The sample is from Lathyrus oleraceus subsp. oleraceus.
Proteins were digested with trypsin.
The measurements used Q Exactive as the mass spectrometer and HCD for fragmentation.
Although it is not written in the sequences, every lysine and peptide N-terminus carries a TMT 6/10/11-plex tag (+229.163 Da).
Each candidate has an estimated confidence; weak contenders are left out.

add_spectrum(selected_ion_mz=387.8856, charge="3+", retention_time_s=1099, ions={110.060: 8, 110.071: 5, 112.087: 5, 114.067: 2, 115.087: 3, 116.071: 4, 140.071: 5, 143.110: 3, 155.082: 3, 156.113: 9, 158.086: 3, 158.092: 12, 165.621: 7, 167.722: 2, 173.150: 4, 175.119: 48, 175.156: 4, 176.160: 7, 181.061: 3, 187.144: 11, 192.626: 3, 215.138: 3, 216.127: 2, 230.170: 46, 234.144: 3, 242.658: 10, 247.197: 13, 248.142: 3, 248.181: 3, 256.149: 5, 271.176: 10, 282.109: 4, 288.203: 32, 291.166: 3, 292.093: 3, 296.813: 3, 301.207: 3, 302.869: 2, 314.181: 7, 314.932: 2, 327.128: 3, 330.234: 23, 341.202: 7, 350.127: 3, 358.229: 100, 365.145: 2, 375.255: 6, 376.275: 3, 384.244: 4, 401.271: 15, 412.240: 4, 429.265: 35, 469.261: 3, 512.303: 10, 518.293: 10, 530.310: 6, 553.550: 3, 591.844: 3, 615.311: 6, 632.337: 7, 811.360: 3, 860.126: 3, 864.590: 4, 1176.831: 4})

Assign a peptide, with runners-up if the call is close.
QATNETLR
Probability correct: 99%
Runners-up: nothing close

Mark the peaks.
R-NH3 immonium (112.09) | y1-NH3 (158.09) | y1 (175.12) | int. TL-CO (187.14) | int. TL (215.14) | whole tag (230.17) | y2-NH3 (271.18) | y2 (288.20) | a1 (330.23) | b1 (358.23) | a2 (401.27) | b2-NH3 (412.24) | b2 (429.27) | b3-H2O (512.30) | y4 (518.29) | b3 (530.31) | y5-NH3 (615.31) | y5 (632.34)

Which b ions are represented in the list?
b1, b2 and b3.